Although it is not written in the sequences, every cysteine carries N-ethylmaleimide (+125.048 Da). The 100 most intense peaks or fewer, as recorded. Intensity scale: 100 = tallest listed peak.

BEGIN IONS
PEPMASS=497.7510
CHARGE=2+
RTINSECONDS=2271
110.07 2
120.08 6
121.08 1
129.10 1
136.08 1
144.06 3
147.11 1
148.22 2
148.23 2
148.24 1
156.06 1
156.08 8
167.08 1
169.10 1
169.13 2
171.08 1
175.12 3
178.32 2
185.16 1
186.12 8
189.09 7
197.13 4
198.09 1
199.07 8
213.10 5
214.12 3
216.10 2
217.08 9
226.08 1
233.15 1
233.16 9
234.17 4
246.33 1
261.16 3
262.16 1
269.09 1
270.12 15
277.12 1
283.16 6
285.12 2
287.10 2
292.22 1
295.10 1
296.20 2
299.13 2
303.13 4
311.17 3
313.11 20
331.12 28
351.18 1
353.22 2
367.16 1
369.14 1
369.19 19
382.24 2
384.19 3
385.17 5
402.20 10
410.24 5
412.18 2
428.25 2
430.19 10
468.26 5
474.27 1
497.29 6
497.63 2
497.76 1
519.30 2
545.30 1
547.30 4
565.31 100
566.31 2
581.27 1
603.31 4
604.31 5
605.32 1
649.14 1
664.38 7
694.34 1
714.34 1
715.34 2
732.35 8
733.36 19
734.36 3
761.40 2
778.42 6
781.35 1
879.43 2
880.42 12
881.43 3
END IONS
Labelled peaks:
- 110.07: H immonium
- 156.08: y1
- 169.13: int. VP-CO
- 186.12: int. NV-CO
- 189.09: a2
- 197.13: int. VP
- 198.09: int. TN-H2O
- 199.07: b2-H2O
- 213.10: y2
- 214.12: int. NV
- 216.10: int. TN
- 217.08: b2
- 270.12: y3
- 283.16: y6 2+
- 296.20: int. VPV
- 303.13: a3
- 311.17: int. NVP
- 313.11: b3-H2O
- 331.12: b3
- 351.18: y4-H2O
- 353.22: int. PVVG
- 369.19: y4
- 402.20: a4
- 410.24: int. NVPV
- 412.18: b4-H2O
- 430.19: b4
- 468.26: y5
- 565.31: y6
- 566.31: y6 isotope
- 664.38: y7
- 761.40: y8-NH3
- 778.42: y8
Possible sequences:
* DTNVPVVGGH	secure, 99%
Modified residues: none | Chemical formula: C42H67N13O15 | Error: -0.5 ppm | Matched intensity: 67% | Termini: one end was not made by the enzyme

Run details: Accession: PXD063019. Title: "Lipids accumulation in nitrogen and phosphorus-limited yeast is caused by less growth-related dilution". The study's record names Yarrowia lipolytica and Rhodotorula toruloides. Recorded for this sample: strain: IFO0880; material: cells; method: label-free data-dependent acquisition, Orbitrap Fusion Lumos. The proteins underwent trypsin digestion. Fragmentation was carried out by HCD.